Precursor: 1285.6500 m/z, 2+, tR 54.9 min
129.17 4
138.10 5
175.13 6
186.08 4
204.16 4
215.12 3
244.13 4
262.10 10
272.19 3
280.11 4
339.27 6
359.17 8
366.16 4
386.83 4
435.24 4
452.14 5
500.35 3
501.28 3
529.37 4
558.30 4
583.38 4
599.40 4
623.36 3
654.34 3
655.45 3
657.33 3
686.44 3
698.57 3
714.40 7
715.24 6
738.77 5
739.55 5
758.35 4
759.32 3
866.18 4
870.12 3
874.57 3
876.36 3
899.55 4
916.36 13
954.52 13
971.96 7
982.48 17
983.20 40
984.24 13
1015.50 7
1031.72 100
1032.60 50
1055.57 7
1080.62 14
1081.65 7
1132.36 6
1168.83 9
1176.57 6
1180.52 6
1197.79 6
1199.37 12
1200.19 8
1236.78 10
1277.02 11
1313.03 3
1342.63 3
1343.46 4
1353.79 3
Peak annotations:
175.13  y1
244.13  y2-H2O
262.10  y2
500.35  b4
529.37  y5
599.40  b5
657.33  y6
686.44  b6
758.35  y7
874.57  a8
899.55  y17 2+
954.52  y9
1055.57  y10
1132.36  b10
1168.83  y11
Top candidate: KEELVSSEDDAQALTPVTQGLPSR, probable
Modifications: none; Elemental formula: C108H180N30O42; Calculated monoisotopic mass: 2569.2871 Da; Precursor mass error: -0.7 ppm; Cleavages seen: 13 of 23; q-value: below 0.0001; Protein's organism: Mus musculus; Neutral mass: 2569.285 Da

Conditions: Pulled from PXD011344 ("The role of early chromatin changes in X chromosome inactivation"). Sample from Mus musculus. The sample: strain: TX1072 female embryonic stem cell line or derived clone; material: embryonic stem cell nuclear extract; extract: anti-FLAG immunoprecipitation, on-bead digest. Proteolytic enzyme: trypsin. MS/MS on Orbitrap Fusion, fragmentation by HCD. Fragment masses are of low resolution, good to about 0.5 m/z.